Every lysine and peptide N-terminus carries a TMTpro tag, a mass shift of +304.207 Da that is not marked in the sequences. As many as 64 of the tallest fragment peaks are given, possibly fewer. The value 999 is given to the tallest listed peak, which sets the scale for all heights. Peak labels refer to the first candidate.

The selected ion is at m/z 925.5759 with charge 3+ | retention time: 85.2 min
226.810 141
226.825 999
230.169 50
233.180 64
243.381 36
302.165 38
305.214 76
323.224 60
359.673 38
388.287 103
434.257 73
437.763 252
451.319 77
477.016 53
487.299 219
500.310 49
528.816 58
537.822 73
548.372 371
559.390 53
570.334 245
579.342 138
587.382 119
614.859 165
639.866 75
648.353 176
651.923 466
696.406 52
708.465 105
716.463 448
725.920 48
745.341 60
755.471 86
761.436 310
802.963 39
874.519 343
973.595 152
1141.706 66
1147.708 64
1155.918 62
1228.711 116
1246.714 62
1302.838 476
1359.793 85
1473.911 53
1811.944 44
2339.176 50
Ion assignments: cleaved tag (305.21), b1+ (434.26), y1+ (451.32), y2+ (548.37), internal-PGK (587.38), b3+ (648.35), y7++ (651.92), y8++ (708.47), y4+ (716.46), internal-PGKPA (755.47), b4+ (761.44), b5+ (874.52), b6+ (973.60), b9-H2O+ (1228.71), b9+ (1246.71), y7+ (1302.84), b10+ (1359.79)
Proposed peptide: EVDIIVTTALIPGKPAPK
Estimated confidence: 99%
Could also be: none found
Modified residues: only the fixed ones
Formula: C110[13C]21H223N23[15N]6O34
Theoretical neutral mass: 2773.7139 Da
Error: -2.9 ppm
Order not shown by the fragments: V2-D3, T7-A9, P12-K14, P15-A16

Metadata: Protein cleavage by trypsin. The instrument was Orbitrap Fusion Lumos.